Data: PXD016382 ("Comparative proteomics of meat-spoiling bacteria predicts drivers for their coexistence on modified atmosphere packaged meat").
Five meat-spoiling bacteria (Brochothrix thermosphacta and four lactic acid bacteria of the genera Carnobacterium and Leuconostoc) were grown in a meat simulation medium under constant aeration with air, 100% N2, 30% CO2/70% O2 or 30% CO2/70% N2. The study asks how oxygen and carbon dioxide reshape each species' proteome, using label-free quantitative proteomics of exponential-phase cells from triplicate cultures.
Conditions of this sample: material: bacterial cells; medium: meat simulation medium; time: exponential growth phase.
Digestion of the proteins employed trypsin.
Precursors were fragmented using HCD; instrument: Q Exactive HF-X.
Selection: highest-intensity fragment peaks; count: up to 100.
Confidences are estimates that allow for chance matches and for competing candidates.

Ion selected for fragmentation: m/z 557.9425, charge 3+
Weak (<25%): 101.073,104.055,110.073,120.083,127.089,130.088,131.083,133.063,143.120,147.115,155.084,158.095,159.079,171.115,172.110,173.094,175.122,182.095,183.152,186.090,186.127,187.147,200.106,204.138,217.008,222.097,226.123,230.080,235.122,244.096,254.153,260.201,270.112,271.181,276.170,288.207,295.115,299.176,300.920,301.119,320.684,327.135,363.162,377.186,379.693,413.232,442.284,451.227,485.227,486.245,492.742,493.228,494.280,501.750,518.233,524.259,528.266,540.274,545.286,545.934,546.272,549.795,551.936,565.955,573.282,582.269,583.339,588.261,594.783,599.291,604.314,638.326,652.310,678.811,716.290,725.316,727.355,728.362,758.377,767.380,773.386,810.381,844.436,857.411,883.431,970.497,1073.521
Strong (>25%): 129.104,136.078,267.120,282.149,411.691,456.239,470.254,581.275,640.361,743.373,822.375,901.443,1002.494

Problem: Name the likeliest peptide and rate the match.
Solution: QAVANDATGTCGIGHTR, confident

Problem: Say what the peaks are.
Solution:
a1: 101.073
immonium H: 110.073
y1-NH3: 158.095
a2: 172.110
y1: 175.122
b2-H2O: 182.095
b2: 200.106
a3: 271.181
y2: 276.170
b3-NH3: 282.149
b3: 299.176
AND internal: 301.119
y6++: 320.684
y3: 413.232
y9++: 451.227
y4: 470.254
y10-H2O++: 492.742
y10++: 501.750
y11-H2O++: 528.266
p-H2O+++: 551.936
b6-H2O: 581.275
y5: 583.339
y12++: 594.783
b6: 599.291
y6: 640.361
b7-H2O: 652.310
y14-NH3++: 678.811
y7: 743.373
b9-H2O: 810.381
y9-H2O: 883.431
y9: 901.443
y10: 1002.494
y11: 1073.521

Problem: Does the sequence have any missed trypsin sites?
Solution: No missed cleavages.

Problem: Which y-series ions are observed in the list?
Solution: y1, y2, y3, y4, y5, y6, y7, y9, y10, y11 and y12.

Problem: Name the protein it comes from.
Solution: Glutamine--fructose-6-phosphate aminotransferase [isomerizing] (glmS, A0A2X0QFP9, Brochothrix thermosphacta), residues 57 to 73.